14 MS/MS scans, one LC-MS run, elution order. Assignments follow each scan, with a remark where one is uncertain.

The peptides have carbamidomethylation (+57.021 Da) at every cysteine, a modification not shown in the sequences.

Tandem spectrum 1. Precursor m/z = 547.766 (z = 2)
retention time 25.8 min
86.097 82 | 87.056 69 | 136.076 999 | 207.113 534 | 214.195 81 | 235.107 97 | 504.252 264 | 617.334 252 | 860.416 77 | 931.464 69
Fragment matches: 86.097 is imm. L/I | 87.056 is imm. N | 136.076 is imm. Y | 207.113 is a2 | 235.107 is b2 | 504.252 is y5 | 617.334 is y6 | 860.416 is y8 | 931.464 is y9
Leading candidate: YANELSGGQR (high)
Backbone bonds with an ion: 4 of 9; Stretches of unproven order: N3-E4, S6-R10

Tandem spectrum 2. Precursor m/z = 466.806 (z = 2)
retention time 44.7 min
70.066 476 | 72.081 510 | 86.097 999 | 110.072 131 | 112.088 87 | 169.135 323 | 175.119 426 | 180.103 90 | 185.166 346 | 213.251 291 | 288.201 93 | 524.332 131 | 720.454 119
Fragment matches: 70.066 is imm. P | 72.081 is imm. V | 86.097 is imm. L/I | 110.072 is imm. H | 112.088 is imm. R-NH3 | 175.119 is y1 | 185.166 is a2 | 288.201 is y2 | 524.332 is y4 | 720.454 is y6
Leading candidate: VIPVHVLR (high) or VLPVHVLR (very low)
Mass alone cannot separate the I and L versions.
Backbone bonds with an ion: 4 of 7; Stretches of unproven order: V1-I2, P3-V4, H5-V6

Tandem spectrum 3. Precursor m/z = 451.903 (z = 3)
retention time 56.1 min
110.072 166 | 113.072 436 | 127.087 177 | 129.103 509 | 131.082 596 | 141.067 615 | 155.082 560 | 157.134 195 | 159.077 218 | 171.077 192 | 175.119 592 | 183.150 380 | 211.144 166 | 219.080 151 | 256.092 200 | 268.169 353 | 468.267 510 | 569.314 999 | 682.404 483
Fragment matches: 110.072 is imm. H | 127.087 is int GP-CO | 131.082 is a2 | 141.067 is b2-H2O | 155.082 is int GP | 159.077 is b2 | 175.119 is y1 | 183.150 is int PL-CO | 211.144 is int PL | 256.092 is b3-H2O | 468.267 is y4 | 569.314 is y5 | 682.404 is y6
Leading candidate: GTDMGPLITGVHR (high)
Backbone bonds with an ion: 5 of 12; Stretches of unproven order: G1-T2, D3-L7, G10-H12

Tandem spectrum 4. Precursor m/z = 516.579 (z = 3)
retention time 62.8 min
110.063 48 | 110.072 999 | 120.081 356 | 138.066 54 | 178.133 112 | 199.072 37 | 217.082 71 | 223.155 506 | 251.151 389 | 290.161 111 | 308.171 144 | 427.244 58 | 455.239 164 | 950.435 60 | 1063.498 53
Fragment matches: 110.072 is imm. H | 120.081 is imm. F | 217.082 is y2-NH3 | 223.155 is a2 | 251.151 is b2 | 290.161 is b3-H2O | 308.171 is b3 | 427.244 is a4 | 455.239 is b4
Leading candidate: HLGFPFRTEDNQS (high)
Backbone bonds with an ion: 3 of 12; Stretches of unproven order: H1-L2, P5-S13

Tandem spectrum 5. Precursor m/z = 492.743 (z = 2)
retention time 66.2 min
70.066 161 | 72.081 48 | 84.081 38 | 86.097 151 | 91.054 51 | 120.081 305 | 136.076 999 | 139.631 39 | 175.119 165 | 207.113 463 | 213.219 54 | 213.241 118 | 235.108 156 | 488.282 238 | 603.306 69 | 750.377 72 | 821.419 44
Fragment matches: 86.097 is imm. L/I | 120.081 is imm. F | 136.076 is imm. Y | 175.119 is y1 | 207.113 is a2 | 235.108 is b2 | 488.282 is y4 | 603.306 is y5 | 750.377 is y6 | 821.419 is y7
Leading candidate: YAFDLAER (very high)
Backbone bonds with an ion: 5 of 7; Stretches of unproven order: L5-E7

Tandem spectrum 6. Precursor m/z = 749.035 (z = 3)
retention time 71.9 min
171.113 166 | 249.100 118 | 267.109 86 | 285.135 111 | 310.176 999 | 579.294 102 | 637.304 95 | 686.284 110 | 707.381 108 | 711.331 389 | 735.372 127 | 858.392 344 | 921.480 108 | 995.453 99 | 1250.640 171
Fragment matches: 171.113 is b2 | 249.100 is int EH-H2O | 267.109 is int EH | 285.135 is int HF | 310.176 is y2 | 579.294 is b6 | 707.381 is a8 | 711.331 is y7 | 735.372 is b8 | 858.392 is y8 | 921.480 is b10 | 995.453 is y9 | 1250.640 is b13
Leading candidate: GLVGDHGVSVSIEHFGASADYK (high)
Backbone bonds with an ion: 8 of 21; Stretches of unproven order: G1-L2, V3-H6, G7-V8, S9-V10, S11-E13, G16-D20, Y21-K22

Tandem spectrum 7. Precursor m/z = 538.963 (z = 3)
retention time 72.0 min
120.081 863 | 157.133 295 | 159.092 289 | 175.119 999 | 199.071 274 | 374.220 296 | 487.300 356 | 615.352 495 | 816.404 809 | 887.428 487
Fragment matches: 175.119 is y1 | 374.220 is y3 | 487.300 is y4 | 615.352 is y5 | 816.404 is b8 | 887.428 is b9
Leading candidate: RAGMLASEALQLAQR (high)
Backbone bonds with an ion: 6 of 14; Stretches of unproven order: R1-E8, A13-Q14

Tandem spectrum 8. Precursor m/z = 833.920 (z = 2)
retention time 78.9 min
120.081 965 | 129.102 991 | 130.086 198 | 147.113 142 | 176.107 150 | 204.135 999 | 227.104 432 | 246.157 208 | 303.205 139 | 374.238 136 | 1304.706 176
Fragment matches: 120.081 is imm. F | 129.102 is y1-H2O | 130.086 is y1-NH3 | 147.113 is y1 | 204.135 is y2 | 227.104 is int PE | 303.205 is y3 | 374.238 is y4
Leading candidate: FTDPEIKEAFDAVGK (high)
Backbone bonds with an ion: 4 of 14; Stretches of unproven order: F1-D11

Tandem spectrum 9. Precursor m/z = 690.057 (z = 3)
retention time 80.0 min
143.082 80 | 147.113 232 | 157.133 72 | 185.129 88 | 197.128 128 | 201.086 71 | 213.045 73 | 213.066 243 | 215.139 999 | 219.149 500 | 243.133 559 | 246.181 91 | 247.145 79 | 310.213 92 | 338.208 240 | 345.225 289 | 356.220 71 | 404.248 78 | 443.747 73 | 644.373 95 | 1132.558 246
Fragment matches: 143.082 is int AA | 147.113 is y1 | 157.133 is int LA-CO | 185.129 is int LA | 215.139 is a2 | 243.133 is b2 | 246.181 is y2 | 338.208 is b3-H2O | 356.220 is b3 | 404.248 is y4
Leading candidate: ELLAAGATVQRPLWASTGVK (high)
Backbone bonds with an ion: 5 of 19; Stretches of unproven order: E1-L2, A4-S16, T17-G18

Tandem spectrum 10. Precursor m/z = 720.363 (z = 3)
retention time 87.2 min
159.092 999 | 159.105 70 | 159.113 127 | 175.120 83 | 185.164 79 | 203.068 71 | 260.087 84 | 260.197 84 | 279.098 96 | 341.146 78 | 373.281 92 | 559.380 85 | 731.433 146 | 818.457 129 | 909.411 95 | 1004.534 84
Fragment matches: 159.092 is imm. W | 203.068 is int DS | 260.087 is int SGD | 260.197 is y2 | 279.098 is b2 | 373.281 is y3 | 559.380 is y5 | 731.433 is y7 | 818.457 is y8 | 909.411 is b9-H2O | 1004.534 is y9
Leading candidate: YDFKGTGASVEWSGDSVLIK (high)
Backbone bonds with an ion: 7 of 19; Stretches of unproven order: Y1-D2, F3-E11, G14-D15, S16-V17, I19-K20

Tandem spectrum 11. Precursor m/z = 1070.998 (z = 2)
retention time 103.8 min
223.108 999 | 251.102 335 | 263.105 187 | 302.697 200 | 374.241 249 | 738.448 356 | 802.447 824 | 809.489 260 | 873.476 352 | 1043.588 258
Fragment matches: 223.108 is a2 | 251.102 is b2 | 263.105 is int FD | 374.241 is y3 | 738.448 is y7-CH4SO | 802.447 is y7 | 809.489 is y8-CH4SO | 873.476 is y8 | 1043.588 is y10-CH4SO
Leading candidate: SYGTFDDTFYAAPM[Oxidation]LANLK (low)

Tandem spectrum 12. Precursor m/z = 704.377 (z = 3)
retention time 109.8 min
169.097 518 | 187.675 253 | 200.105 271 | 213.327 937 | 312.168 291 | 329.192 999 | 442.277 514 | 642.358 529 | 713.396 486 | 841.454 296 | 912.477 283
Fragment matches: 169.097 is int PA | 200.105 is int AQ | 312.168 is y3-NH3 | 329.192 is y3 | 442.277 is y4 | 642.358 is y6 | 713.396 is y7 | 841.454 is y8
Leading candidate: EVGYAGELLPAVAQAAELPGR (high)
Backbone bonds with an ion: 5 of 20; Stretches of unproven order: E1-A13, A16-E17, P19-R21

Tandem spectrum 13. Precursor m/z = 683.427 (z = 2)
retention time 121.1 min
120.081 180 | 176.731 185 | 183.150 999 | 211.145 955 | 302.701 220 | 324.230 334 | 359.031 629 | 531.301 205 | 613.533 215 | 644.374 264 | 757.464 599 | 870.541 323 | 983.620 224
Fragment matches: 324.230 is int PLL | 644.374 is y5 | 757.464 is y6 | 870.541 is y7 | 983.620 is y8
Leading candidate: TAPLLLLIDIQR (high)
Backbone bonds with an ion: 4 of 11; Stretches of unproven order: T1-L4, I8-R12

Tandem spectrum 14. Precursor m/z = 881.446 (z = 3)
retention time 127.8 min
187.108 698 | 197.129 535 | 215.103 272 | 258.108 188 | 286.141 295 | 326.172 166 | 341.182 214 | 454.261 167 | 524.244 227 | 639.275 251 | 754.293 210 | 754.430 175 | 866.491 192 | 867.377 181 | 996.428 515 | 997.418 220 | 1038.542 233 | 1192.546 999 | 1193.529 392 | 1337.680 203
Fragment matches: 187.108 is a2 | 197.129 is int PV | 215.103 is b2 | 258.108 is int AAD | 286.141 is b3 | 326.172 is int DLP | 341.182 is int PDK | 524.244 is y4 | 639.275 is y5 | 754.293 is y6 | 867.377 is y7 | 996.428 is y8 | 1038.542 is b10 | 1192.546 is y10 | 1337.680 is b13
Leading candidate: DVAADLPDKLIADLPVELDDEYGR (high)
Backbone bonds with an ion: 10 of 23; Stretches of unproven order: D1-V2, A4-L10, I11-D13, P15-V16, E21-R24

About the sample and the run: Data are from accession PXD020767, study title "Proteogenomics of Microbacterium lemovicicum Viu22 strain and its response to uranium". The sample under study is from Microbacterium sp. LEw-1055. Experimental condition: strain: Viu22. Enzyme: trypsin. Mass spectrometer used: Q Exactive HF.